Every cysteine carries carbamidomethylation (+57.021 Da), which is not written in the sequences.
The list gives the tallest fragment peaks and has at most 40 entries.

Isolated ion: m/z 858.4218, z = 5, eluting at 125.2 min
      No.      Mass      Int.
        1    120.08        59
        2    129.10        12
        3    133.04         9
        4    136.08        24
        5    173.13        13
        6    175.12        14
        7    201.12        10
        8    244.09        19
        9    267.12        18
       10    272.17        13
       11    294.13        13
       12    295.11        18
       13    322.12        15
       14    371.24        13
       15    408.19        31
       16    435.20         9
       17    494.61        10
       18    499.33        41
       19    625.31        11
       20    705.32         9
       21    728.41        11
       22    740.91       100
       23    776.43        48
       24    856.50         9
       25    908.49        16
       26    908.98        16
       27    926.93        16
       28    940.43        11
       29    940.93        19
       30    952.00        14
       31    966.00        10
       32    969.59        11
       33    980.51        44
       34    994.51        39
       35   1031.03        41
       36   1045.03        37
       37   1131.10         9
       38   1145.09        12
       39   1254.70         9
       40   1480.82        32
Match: no reliable match
Measured neutral mass: 4287.073 Da

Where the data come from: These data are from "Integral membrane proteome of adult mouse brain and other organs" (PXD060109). The sample was obtained from Mus musculus. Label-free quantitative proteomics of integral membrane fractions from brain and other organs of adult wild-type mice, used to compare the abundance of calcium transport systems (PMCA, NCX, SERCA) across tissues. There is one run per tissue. Sample details: genotype: wild type; material: skeletal muscle; extract: integral membrane fraction (carbonate-extracted); time: adult. Enzymatic digestion was performed using trypsin.